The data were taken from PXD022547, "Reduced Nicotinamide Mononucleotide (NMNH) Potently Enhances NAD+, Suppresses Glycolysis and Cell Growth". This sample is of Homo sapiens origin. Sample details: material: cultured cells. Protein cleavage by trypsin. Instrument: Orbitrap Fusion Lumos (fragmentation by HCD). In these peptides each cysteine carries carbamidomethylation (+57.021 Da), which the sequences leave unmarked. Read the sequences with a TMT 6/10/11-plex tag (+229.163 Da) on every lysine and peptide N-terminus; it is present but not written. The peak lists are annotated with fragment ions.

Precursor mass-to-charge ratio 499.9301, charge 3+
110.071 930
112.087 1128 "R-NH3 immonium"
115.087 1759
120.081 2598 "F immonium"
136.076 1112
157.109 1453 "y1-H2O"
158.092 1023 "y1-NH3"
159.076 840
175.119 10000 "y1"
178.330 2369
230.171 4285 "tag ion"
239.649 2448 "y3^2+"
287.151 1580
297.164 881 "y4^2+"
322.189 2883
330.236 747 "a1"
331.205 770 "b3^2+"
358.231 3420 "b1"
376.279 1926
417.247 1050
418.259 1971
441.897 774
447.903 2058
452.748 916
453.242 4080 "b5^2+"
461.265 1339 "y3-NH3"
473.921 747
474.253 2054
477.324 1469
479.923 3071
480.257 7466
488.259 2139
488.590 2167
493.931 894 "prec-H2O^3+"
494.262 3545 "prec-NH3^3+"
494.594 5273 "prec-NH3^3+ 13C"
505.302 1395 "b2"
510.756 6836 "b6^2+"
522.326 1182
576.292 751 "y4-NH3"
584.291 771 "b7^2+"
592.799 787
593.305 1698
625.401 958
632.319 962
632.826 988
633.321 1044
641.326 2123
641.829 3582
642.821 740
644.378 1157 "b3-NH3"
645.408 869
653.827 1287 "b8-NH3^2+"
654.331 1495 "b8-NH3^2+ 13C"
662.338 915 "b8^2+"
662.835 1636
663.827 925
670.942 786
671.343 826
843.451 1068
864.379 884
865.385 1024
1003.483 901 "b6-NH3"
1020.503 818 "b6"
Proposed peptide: QFREDDFRR, secure, 99%
Modifications: only the fixed ones; Monoisotopic mass: 1496.7687 Da; Intensity explained: 50%; Protein: Serine hydroxymethyltransferase, mitochondrial (SHMT2, P34897); Protein positions: 435-443; Taxon: Homo sapiens; Neutral mass: 1496.768 Da; Residues whose order the peaks leave open: E4-D5